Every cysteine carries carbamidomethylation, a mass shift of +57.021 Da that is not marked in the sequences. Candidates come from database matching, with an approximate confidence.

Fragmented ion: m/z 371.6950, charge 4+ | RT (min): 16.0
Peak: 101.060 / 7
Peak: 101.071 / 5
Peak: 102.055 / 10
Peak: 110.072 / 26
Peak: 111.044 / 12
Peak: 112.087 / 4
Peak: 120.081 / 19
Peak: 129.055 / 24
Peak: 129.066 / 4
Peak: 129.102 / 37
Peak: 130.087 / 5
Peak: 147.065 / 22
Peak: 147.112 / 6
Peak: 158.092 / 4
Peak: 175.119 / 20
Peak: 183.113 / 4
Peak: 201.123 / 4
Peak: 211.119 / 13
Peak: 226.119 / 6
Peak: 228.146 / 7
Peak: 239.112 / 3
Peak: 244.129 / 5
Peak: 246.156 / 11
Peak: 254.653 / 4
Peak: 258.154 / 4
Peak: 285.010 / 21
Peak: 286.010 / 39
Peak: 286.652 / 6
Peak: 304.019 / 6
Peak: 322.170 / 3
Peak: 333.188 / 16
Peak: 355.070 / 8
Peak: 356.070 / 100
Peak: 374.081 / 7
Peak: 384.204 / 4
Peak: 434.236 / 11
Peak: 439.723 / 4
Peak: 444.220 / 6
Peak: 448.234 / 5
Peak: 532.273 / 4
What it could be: {"KASLTHEQQQSAR": 0.90}
Elemental formula: C60H102N22O22; Calculated mass: 1482.7539 Da; Bond coverage: 5 of 12; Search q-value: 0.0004; Protein match: MICOS complex subunit Mic25 (Chchd6, Q91VN4); Taxon: Mus musculus; Neutral mass: 1482.751 Da; Residues whose order the peaks leave open: K1-E7
What each peak is:
Peak: 101.060 / 7 "?"
Peak: 101.071 / 5 "imm. Q"
Peak: 102.055 / 10 "imm. E"
Peak: 110.072 / 26 "imm. H"
Peak: 111.044 / 12 "?"
Peak: 112.087 / 4 "imm. R-NH3"
Peak: 120.081 / 19 "?"
Peak: 129.055 / 24 "?"
Peak: 129.066 / 4 "?"
Peak: 129.102 / 37 "?"
Peak: 130.087 / 5 "?"
Peak: 147.065 / 22 "?"
Peak: 147.112 / 6 "?"
Peak: 158.092 / 4 "y1-NH3"
Peak: 175.119 / 20 "y1"
Peak: 183.113 / 4 "b2-NH3"
Peak: 201.123 / 4 "?"
Peak: 211.119 / 13 "?"
Peak: 226.119 / 6 "?"
Peak: 228.146 / 7 "y2-H2O"
Peak: 239.112 / 3 "?"
Peak: 244.129 / 5 "?"
Peak: 246.156 / 11 "y2"
Peak: 254.653 / 4 "?"
Peak: 258.154 / 4 "?"
Peak: 285.010 / 21 "?"
Peak: 286.010 / 39 "?"
Peak: 286.652 / 6 "?"
Peak: 304.019 / 6 "?"
Peak: 322.170 / 3 "?"
Peak: 333.188 / 16 "y3"
Peak: 355.070 / 8 "?"
Peak: 356.070 / 100 "?"
Peak: 374.081 / 7 "?"
Peak: 384.204 / 4 "b7++"
Peak: 434.236 / 11 "?"
Peak: 439.723 / 4 "b8-NH3++"
Peak: 444.220 / 6 "y4-NH3"
Peak: 448.234 / 5 "b8++"
Peak: 532.273 / 4 "?"

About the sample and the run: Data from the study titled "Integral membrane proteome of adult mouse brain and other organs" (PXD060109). The biological material was derived from Mus musculus. Conditions of this sample: genotype: wild type; material: forebrain; extract: integral membrane fraction (carbonate-extracted); time: adult. Digestion was done with trypsin.